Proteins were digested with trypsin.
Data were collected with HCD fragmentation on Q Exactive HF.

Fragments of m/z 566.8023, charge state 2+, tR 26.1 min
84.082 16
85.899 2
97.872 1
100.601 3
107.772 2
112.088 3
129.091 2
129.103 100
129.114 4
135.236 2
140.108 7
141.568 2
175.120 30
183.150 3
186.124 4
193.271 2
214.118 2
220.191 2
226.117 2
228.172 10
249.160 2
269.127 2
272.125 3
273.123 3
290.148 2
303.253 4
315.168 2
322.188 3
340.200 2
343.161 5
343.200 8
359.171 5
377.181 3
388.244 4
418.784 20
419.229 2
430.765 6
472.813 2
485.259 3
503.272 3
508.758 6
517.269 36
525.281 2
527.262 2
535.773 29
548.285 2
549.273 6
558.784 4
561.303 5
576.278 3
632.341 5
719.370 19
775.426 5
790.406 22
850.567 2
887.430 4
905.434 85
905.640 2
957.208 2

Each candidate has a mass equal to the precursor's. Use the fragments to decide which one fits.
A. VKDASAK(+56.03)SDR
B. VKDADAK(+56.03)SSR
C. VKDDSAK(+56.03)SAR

A.

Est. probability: 90%
Peak labels: {"905.43": "y8", "517.27": "y9++", "175.12": "y1", "790.41": "y7", "719.37": "y6", "84.08": "Imm-K-NH3", "228.17": "b2", "343.20": "b3", "508.76": "y9-NH3++", "632.34": "y5", "359.17": "y3-H2O", "561.30": "y4", "887.43": "y8-H2O", "129.11": "Imm-R", "273.12": "y2-NH3", "112.09": "Imm-R-NH3", "377.18": "y3", "315.17": "internal KDA", "290.15": "y2"}